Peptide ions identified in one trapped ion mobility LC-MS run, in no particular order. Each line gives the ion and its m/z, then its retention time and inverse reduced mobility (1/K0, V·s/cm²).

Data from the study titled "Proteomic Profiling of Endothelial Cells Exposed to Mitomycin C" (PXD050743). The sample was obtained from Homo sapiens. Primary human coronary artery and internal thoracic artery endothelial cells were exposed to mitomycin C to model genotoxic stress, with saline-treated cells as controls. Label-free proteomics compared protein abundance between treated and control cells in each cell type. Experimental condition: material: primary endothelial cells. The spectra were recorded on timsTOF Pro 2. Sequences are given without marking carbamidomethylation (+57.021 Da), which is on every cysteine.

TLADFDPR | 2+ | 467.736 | 22.2 min | 0.837
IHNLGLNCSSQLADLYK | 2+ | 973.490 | 36.2 min | 1.181
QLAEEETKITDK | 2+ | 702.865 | 11.8 min | 1.013
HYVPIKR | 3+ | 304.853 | 7.1 min | 0.672
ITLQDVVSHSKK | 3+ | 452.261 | 21.6 min | 0.755
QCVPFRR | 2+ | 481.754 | 10.1 min | 0.818
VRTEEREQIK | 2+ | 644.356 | 6.0 min | 0.944
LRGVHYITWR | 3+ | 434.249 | 21.4 min | 0.815
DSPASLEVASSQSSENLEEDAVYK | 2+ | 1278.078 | 34.3 min | 1.298
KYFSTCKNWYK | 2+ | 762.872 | 19.6 min | 1.028
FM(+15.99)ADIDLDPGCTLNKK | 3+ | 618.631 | 33.8 min | 0.927
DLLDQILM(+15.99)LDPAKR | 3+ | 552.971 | 61.0 min | 0.834
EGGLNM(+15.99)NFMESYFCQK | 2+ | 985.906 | 45.8 min | 1.161
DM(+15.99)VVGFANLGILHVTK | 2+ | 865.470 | 51.9 min | 1.158
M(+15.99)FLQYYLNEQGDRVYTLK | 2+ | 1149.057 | 44.4 min | 1.348
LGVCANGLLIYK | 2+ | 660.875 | 42.6 min | 0.973
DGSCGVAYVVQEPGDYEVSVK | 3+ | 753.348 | 37.3 min | 0.973
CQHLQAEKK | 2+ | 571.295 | 0.4 min | 0.889
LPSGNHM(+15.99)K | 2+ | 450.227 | 3.7 min | 0.780
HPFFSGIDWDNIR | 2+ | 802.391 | 48.0 min | 1.062
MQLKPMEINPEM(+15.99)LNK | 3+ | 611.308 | 34.1 min | 0.916
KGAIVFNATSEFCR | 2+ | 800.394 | 30.4 min | 1.052
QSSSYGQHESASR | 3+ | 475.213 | 5.5 min | 0.809
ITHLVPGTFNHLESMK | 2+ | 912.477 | 30.2 min | 1.165
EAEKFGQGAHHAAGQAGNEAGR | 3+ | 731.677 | 6.7 min | 0.937
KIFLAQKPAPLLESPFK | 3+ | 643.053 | 42.3 min | 0.866
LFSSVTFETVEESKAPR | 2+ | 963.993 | 36.1 min | 1.248
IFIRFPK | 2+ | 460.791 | 31.2 min | 0.837
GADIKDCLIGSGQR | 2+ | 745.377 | 19.7 min | 1.022
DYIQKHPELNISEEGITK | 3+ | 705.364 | 27.2 min | 0.884
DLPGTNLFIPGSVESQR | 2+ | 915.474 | 49.0 min | 1.095
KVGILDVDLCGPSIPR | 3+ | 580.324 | 46.8 min | 0.820
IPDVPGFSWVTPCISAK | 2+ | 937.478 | 57.4 min | 1.150
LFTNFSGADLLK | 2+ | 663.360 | 49.8 min | 0.975
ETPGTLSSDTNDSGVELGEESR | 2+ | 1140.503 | 23.0 min | 1.198
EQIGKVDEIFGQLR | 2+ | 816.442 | 41.0 min | 1.087
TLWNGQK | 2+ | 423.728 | 14.2 min | 0.746
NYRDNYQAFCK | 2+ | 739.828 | 13.1 min | 1.002
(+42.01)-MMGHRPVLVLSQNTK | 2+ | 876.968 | 33.0 min | 1.120
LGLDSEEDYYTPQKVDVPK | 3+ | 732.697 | 32.8 min | 0.900
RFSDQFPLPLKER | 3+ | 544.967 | 34.2 min | 0.843
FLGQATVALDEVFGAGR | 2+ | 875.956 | 58.2 min | 1.090
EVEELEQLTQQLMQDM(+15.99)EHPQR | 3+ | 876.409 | 53.4 min | 1.064
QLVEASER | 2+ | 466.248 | 9.2 min | 0.812
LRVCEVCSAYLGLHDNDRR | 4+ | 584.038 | 25.7 min | 0.864
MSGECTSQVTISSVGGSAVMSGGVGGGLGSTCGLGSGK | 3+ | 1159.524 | 43.3 min | 1.329
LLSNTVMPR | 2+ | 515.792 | 22.8 min | 0.839
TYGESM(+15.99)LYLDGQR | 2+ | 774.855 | 23.0 min | 1.030
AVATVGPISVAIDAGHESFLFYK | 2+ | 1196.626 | 58.5 min | 1.465
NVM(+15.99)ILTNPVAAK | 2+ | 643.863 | 29.8 min | 0.947
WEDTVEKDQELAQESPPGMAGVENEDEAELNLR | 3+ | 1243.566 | 41.7 min | 1.085
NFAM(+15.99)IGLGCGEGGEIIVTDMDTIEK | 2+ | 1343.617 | 56.1 min | 1.378
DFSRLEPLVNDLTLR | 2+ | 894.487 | 54.9 min | 1.153
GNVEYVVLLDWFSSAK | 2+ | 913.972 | 62.3 min | 1.194
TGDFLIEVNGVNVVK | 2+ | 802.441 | 48.9 min | 1.083
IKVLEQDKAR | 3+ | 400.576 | 8.7 min | 0.732
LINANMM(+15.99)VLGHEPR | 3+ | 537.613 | 27.6 min | 0.858
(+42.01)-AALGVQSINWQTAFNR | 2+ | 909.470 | 57.8 min | 1.170
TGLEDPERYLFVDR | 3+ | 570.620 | 42.6 min | 0.816
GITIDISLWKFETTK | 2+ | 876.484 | 55.0 min | 1.166
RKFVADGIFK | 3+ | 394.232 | 20.3 min | 0.731
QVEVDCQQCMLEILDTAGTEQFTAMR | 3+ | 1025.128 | 59.4 min | 1.174
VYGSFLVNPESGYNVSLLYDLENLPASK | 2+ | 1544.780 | 61.8 min | 1.491
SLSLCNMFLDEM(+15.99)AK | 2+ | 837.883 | 50.6 min | 1.077